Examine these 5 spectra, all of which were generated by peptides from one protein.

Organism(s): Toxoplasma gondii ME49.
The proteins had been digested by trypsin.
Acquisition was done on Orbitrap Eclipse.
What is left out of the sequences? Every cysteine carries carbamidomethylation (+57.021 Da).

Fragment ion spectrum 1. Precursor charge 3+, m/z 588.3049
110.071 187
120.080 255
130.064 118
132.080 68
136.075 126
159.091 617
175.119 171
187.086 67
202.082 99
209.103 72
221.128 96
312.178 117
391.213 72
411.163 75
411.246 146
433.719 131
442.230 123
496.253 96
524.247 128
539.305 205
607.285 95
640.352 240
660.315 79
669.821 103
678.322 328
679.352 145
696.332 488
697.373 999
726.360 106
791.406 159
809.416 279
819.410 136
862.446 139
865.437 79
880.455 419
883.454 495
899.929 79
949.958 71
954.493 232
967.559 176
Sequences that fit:
1. EGSHITAIAWGTQVHR (0.99)
Fragment assignments: {"immonium H": 110.071, "immonium W": 159.091, "y1+": 175.119, "y2+": 312.178, "b4+": 411.163, "y3+": 411.246, "y7-NH3++": 433.719, "y7++": 442.230, "a5+": 496.253, "b5+": 524.247, "y4+": 539.305, "b6-H2O+": 607.285, "y5+": 640.352, "b7-H2O+": 678.322, "b7+": 696.332, "y6+": 697.373, "b14++": 726.360, "b8-H2O+": 791.406, "b8+": 809.416, "b9-H2O+": 862.446, "y7-H2O+": 865.437, "b9+": 880.455, "y7+": 883.454, "y8+": 954.493}

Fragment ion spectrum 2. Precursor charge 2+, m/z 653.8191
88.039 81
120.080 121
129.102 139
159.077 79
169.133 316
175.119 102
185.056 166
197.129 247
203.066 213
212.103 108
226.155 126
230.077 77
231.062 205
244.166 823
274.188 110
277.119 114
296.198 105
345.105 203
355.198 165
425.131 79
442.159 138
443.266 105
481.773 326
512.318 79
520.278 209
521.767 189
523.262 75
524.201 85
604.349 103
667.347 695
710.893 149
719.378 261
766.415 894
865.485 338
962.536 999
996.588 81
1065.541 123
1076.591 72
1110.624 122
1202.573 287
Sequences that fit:
1. DDNPVVFFEPK (0.99)
Fragment assignments: {"a1+": 88.039, "immonium F": 120.080, "y1-H2O+": 129.102, "internal PV-CO": 169.133, "internal PV": 197.129, "a2+": 203.066, "internal NP": 212.103, "y2-H2O+": 226.155, "internal DN": 230.077, "b2+": 231.062, "y2+": 244.166, "internal FE": 277.119, "internal PVV": 296.198, "b3+": 345.105, "y3-H2O+": 355.198, "b4-NH3+": 425.131, "b4+": 442.159, "internal PVVF": 443.266, "y8++": 481.773, "y4+": 520.278, "b5-NH3+": 524.201, "y5+": 667.347, "internal PVVFFE": 719.378, "y6+": 766.415, "y7+": 865.485, "y8+": 962.536, "y9+": 1076.591}

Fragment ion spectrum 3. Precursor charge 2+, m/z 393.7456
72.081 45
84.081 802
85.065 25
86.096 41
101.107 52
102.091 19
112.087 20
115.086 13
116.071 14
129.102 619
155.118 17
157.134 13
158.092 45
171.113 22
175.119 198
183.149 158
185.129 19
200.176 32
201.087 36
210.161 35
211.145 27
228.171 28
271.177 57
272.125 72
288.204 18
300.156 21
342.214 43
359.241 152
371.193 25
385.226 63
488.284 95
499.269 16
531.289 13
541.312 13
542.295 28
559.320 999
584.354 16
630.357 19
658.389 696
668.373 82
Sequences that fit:
1. KVAEALR (0.99)
Fragment assignments: {"immonium V": 72.081, "immonium K-NH3": 84.081, "immonium L/I": 86.096, "a1+": 101.107, "immonium R-NH3": 112.087, "internal AL-CO": 157.134, "y1-NH3+": 158.092, "internal VA": 171.113, "y1+": 175.119, "internal AL": 185.129, "a2+": 200.176, "internal AE": 201.087, "b2-H2O+": 210.161, "b2-NH3+": 211.145, "b2+": 228.171, "y2-NH3+": 271.177, "internal AEA": 272.125, "y2+": 288.204, "internal VAE": 300.156, "y3-NH3+": 342.214, "y3+": 359.241, "internal VAEA": 371.193, "y4+": 488.284, "y5-H2O+": 541.312, "y5-NH3+": 542.295, "y5+": 559.320, "y6+": 658.389}

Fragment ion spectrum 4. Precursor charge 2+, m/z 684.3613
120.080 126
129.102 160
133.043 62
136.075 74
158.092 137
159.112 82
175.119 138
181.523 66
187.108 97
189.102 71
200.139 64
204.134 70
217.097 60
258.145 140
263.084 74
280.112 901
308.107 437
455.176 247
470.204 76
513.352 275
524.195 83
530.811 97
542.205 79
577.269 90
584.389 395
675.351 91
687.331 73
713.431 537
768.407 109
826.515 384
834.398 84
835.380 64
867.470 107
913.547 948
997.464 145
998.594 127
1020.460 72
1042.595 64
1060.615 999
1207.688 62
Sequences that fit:
1. CFFSLEAPIKR (0.99)
Fragment assignments: {"immonium F": 120.080, "a1+": 133.043, "y1-NH3+": 158.092, "y1+": 175.119, "a2+": 280.112, "b2+": 308.107, "b3+": 455.176, "y4+": 513.352, "b4-H2O+": 524.195, "y9++": 530.811, "b4+": 542.205, "y5+": 584.389, "precursor-H2O++": 675.351, "y6+": 713.431, "y7+": 826.515, "y8+": 913.547, "y9+": 1060.615, "y10+": 1207.688}

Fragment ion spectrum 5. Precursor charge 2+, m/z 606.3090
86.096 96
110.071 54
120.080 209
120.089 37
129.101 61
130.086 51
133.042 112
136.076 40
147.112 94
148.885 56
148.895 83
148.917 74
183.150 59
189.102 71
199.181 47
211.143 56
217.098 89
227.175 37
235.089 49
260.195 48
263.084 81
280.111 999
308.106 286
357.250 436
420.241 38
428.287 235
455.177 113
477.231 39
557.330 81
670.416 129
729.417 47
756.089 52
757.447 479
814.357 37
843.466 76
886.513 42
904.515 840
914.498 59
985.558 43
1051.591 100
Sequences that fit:
1. CFFSLEAPIK (0.99)
Fragment assignments: {"immonium L/I": 86.096, "immonium F": 120.080, "y1-H2O+": 129.101, "y1-NH3+": 130.086, "a1+": 133.042, "y1+": 147.112, "internal PI-CO": 183.150, "internal PI": 211.143, "y2+": 260.195, "a2+": 280.111, "b2+": 308.106, "y3+": 357.250, "y4+": 428.287, "b3+": 455.177, "y5+": 557.330, "y6+": 670.416, "y7+": 757.447, "y8-H2O+": 886.513, "y8+": 904.515, "y9+": 1051.591}

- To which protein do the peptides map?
  3-methyl-2-oxobutanoate dehydrogenase (2-methylpropanoyl-transferring) (TGME49_314400, A0A125YX31).

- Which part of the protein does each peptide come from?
  DDNPVVFFEPK (263-273), EGSHITAIAWGTQVHR (300-315), CFFSLEAPIK (380-389), CFFSLEAPIKR (380-390), KVAEALR (412-418).

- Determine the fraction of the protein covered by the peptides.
  Coverage by residue: 45 of 423 (11%).